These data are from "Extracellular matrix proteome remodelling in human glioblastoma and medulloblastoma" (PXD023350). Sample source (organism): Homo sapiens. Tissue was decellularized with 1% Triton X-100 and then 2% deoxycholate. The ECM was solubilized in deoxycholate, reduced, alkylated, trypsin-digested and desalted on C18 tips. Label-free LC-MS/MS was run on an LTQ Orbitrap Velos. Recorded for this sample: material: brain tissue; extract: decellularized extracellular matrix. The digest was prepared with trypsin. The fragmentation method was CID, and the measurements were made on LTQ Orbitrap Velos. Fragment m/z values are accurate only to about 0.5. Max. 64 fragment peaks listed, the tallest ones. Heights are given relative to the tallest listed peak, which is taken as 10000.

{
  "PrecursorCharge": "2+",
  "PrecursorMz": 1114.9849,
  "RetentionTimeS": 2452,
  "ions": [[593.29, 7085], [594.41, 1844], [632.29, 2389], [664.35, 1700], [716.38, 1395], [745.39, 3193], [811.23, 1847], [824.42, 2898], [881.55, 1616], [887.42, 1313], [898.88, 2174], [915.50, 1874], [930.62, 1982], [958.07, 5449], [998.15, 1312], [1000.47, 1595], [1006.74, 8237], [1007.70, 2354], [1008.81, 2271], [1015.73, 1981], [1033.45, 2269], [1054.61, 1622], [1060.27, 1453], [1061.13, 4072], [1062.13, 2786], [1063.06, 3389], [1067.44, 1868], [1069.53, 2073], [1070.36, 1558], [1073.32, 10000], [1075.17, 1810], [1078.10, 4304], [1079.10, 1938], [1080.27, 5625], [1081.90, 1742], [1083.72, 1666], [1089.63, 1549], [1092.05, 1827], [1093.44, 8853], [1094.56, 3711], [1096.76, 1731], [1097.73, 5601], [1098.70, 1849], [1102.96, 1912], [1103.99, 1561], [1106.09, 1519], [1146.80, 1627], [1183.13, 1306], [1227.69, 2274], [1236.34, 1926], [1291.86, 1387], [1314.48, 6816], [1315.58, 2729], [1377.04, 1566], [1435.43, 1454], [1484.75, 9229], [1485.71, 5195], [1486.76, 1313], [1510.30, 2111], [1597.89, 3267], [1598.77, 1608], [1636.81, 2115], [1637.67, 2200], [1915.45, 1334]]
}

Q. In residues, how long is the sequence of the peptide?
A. 19 residues in total.

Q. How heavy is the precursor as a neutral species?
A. Result 2227.955 Da; calc: (m/z − 1.00728) × 2.

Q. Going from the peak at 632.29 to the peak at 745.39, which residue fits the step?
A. Taking the difference yields 113.10, in agreement with leucine or isoleucine (L/I), residue mass 113.08.

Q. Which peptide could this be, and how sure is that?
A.
- [+57.0215]-C[+57.0215]PPGYIGLSC[+57.0215]QDC[+57.0215]APGYTR (probable, 90%)

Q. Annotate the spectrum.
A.
ion	m/z
y5	593.29
y5 M+1	594.41
b5	632.29
y6	664.35
b6	745.39
y7	824.42
a8	887.42
b8	915.50
y17++	958.07
y18++	1006.74
y9	1067.44
precursor-H2O++	1106.09
y10	1227.69
y11	1314.48
y11 M+1	1315.58
y13	1484.75
y13 M+1	1485.71
y14	1597.89
y14 M+1	1598.77
b14	1636.81
b14 M+1	1637.67

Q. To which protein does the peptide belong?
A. Basement membrane-specific heparan sulfate proteoglycan core protein (HSPG2, P98160), residues 1532 to 1550.

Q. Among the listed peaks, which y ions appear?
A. y5, y6, y7, y9, y10, y11, y13, y14, y17 and y18.

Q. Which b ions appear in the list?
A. b5, b6, b8 and b14.